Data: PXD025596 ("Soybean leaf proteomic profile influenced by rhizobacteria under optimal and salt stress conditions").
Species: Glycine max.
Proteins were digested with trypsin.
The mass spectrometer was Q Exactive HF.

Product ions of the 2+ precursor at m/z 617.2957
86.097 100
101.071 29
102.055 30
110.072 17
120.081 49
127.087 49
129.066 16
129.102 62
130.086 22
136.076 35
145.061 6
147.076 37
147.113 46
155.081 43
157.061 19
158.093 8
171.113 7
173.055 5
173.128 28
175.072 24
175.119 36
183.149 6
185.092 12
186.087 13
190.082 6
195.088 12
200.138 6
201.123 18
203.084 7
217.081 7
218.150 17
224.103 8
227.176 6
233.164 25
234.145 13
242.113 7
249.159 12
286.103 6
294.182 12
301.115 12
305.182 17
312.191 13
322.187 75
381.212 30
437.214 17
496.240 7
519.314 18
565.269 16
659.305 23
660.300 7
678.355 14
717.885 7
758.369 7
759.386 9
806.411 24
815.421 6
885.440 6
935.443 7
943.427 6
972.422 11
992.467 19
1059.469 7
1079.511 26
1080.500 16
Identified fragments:
* 86.097 = imm. L/I
* 101.071 = imm. Q
* 102.055 = imm. E
* 120.081 = imm. F
* 127.087 = a2
* 155.081 = b2
* 158.093 = y1-17
* 175.119 = y1
* 224.103 = b3-18
* 242.113 = b3
* 322.187 = y2
* 437.214 = y3
* 565.269 = y4
* 678.355 = y5
* 806.411 = y6
* 935.443 = y7
* 992.467 = y8
* 1059.469 = b10
* 1079.511 = y9
Match: GPSGEQIQDFR
Probability correct: 0.99
Chemical formula: C52H80N16O19
Precursor mass error: -1.4 ppm
Bond coverage: 9 of 10
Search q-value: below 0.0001
Precursor neutral mass: 1232.577 Da